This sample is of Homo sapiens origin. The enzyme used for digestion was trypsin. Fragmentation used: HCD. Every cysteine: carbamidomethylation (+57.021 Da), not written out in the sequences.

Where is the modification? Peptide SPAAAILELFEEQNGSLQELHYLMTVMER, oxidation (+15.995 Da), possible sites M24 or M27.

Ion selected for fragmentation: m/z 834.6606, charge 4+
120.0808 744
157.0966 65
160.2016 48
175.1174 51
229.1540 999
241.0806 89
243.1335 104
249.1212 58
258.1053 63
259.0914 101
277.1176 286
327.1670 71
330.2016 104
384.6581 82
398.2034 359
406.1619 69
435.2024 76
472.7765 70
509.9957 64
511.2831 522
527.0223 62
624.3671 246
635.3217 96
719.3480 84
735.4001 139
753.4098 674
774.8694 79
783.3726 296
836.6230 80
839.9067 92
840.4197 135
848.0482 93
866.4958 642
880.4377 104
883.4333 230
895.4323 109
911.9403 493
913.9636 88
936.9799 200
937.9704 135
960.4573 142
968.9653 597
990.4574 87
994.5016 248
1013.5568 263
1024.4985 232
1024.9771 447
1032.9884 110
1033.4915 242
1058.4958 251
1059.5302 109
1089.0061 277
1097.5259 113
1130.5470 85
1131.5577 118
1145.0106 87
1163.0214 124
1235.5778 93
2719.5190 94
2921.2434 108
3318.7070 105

With the modification on M24 there is a fit to y3 at 435.2024 and y5 at 635.3217; with it on M27 there is not. The modified site is M24, giving SPAAAILELFEEQNGSLQELHYLM[+15.9949]TVMER.

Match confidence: 98%
Fragment matches: immonium F at 120.0808 | b8 at 753.4098 | b9 at 866.4958 | y16²⁺ at 968.9653 | b6 at 511.2831 | y15²⁺ at 911.9403 | b5 at 398.2034 | y12²⁺ at 783.3726 | int FE at 277.1176 | y18-NH3²⁺ at 1089.0061 | b10 at 1013.5568 | y8 at 1058.4958 | y8-CH4SO at 994.5016 | b7 at 624.3671 | y17²⁺+i at 1033.4915 | y17-NH3²⁺ at 1024.4985 | y14²⁺ at 883.4333 | y16-NH3²⁺ at 960.4573 | b8-H2O at 735.4001 | y9-CH4SO at 1131.5577 | y18²⁺ at 1097.5259 | y17²⁺ at 1032.9884 | y7 at 895.4323 | int LE at 243.1335 | int EE at 259.0914 | y5 at 635.3217 | y20²⁺ at 1235.5778 | y13²⁺ at 839.9067 | int EE-H2O at 241.0806 | b21-H2O²⁺ at 1130.5470 | y11²⁺ at 719.3480 | y12-NH3²⁺ at 774.8694 | y3 at 435.2024 | b4 at 327.1670 | int FEE at 406.1619 | a2 at 157.0966 | int EQ at 258.1053 | int FE-CO at 249.1212 | y1 at 175.1174